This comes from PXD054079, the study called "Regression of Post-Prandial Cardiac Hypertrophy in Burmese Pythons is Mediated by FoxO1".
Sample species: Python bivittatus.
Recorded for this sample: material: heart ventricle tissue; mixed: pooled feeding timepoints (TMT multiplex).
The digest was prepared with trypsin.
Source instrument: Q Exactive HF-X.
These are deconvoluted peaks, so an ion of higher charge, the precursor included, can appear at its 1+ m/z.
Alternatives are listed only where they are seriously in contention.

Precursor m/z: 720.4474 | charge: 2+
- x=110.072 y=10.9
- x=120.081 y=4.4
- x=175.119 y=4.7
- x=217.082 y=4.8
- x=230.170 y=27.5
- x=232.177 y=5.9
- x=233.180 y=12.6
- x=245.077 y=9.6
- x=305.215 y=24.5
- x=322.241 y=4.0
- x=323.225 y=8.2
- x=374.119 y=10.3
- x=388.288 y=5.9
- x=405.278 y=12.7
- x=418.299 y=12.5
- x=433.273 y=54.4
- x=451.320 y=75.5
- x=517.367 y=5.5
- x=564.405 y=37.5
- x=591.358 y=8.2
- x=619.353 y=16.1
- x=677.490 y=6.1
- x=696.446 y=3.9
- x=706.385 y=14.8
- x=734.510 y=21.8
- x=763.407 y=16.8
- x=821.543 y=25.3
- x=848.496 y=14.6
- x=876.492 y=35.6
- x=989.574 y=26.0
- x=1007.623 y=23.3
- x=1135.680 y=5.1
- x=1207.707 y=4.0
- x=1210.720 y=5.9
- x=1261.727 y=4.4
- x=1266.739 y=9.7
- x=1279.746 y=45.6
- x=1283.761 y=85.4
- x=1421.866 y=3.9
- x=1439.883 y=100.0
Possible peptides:
- [+304.2071]-QWSGLIK[+304.2071] (prob. 0.99)
Modifications: a TMTpro tag on the N-terminus and a TMTpro tag on K7; Error: +0.6 ppm; Intensity explained: 64%; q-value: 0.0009; Organism: Python bivittatus; Measured neutral mass: 1438.880 Da; Residues whose order the peaks leave open: none
Fragment ions: 305.215 is whole tag, 405.278 is a1, 433.273 is b1, 451.320 is y1, 564.405 is y2, 591.358 is a2, 619.353 is b2, 677.490 is y3, 706.385 is b3, 734.510 is y4, 763.407 is b4, 821.543 is y5, 848.496 is a5, 876.492 is b5, 989.574 is b6, 1007.623 is y6, 1439.883 is precursor